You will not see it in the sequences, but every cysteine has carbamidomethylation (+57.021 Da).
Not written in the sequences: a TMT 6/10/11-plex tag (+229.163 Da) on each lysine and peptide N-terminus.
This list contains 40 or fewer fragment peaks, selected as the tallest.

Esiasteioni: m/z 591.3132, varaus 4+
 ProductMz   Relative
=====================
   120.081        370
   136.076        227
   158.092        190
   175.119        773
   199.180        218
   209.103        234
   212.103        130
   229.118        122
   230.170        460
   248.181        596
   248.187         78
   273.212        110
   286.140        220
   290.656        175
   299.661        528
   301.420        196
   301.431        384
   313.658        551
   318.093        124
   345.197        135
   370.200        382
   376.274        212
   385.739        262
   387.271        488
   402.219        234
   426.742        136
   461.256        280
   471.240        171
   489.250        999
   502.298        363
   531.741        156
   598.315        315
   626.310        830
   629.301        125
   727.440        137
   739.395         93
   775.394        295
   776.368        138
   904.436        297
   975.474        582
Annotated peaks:
* 175.12 = y1 +R
* 387.27 = y3 +LV
* 502.30 = y4 +D
* 775.39 = y7 +ASD
* 904.44 = y8 +E
* 975.47 = y9 +A
* 345.20 = b1 +D
* 402.22 = b2 +G
* 489.25 = b3 +S
* 626.31 = b4 +H
* 313.66 = b4^2+
* 739.40 = b5 +L
* 370.20 = b5^2+
* 426.74 = b6^2+ +I
* 158.09 = y1-17
* 471.24 = b3-18
* 461.26 = a3
* 598.32 = a4
* 209.10 = internal HA
* 229.12 = internal ID
* 286.14 = internal IDG
* 318.09 = internal SDD
* 230.17 = whole tag
ID: DGSHLIIDGLHAEASDDLVR
Probability correct: 99%
Could also be: n/a
Mods: only the fixed ones
Elemental formula: C98[13C]4H165N28[15N]O35
Theoretical neutral mass: 2361.2127 Da
Precursor mass error: +4.6 ppm
Intensity explained: 67%
Bonds covered: 12 of 19
Protein match: Mitochondrial intermediate peptidase (Mipep, A6H611)
Protein's organism: Mus musculus
Neutral mass: 2361.224 Da
Residues whose order the peaks leave open: I7-H11, A14-D16, L18-V19

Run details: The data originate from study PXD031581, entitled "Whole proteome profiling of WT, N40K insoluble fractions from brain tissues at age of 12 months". Biological source: Mus musculus. Sample conditions: run type: fraction series; material: hippocampus; time: 12 months of age; extract: RIPA-insoluble fraction (8 M urea, 2% SDS); tmt mix: wild type and N40K transgenic; fraction: 30. The sample was digested using trypsin. Run on Q Exactive HF, fragmented with HCD.